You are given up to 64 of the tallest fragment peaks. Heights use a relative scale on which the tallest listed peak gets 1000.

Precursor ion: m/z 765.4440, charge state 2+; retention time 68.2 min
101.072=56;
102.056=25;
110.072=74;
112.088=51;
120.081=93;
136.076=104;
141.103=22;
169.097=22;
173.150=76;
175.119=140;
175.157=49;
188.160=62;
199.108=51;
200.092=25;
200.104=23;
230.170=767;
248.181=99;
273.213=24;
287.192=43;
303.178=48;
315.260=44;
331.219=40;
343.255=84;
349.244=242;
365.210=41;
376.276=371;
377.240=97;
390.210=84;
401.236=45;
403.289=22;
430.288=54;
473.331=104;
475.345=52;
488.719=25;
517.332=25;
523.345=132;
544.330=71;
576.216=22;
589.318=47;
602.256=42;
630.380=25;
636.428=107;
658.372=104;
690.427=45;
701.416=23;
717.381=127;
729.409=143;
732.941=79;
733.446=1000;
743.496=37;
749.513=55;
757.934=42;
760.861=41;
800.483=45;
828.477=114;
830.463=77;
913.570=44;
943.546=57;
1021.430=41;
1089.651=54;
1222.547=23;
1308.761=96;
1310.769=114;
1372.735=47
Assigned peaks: 376.28 = y1 +K(tmt) | 523.35 = y2 +F | 636.43 = y3 +I | 749.51 = y4 +I | 377.24 = b1 +(tmt)-F | 1089.65 = y7-CH4SO | 589.32 = b3-CH4SO | 717.38 = b4-CH4SO | 830.46 = b5-CH4SO | 943.55 = b6-CH4SO | 349.24 = a1 | 733.45 = precursor-CH4SO++ | 101.07 = imm(Q) | 102.06 = imm(E) | 120.08 = imm(F) | 230.17 = cleaved tag
Best candidate: (tmt)-FM(ox)EQIIFK(tmt) (confidence 0.99)
Molecular formula: C67[13C]8H118N12[15N]2O17S
Monoisotopic mass: 1528.8729 Da
Precursor mass error: +0.3 ppm
Intensity explained: 55%
Backbone bonds with an ion: 5 of 7
Measured neutral mass: 1528.873 Da

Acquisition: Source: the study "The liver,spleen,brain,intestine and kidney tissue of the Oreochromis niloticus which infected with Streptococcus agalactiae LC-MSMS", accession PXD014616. Sample organism: Oreochromis niloticus niloticus. Sample details: fraction: 5. The protease used was trypsin. Acquisition details: instrument Q Exactive, fragmentation HCD.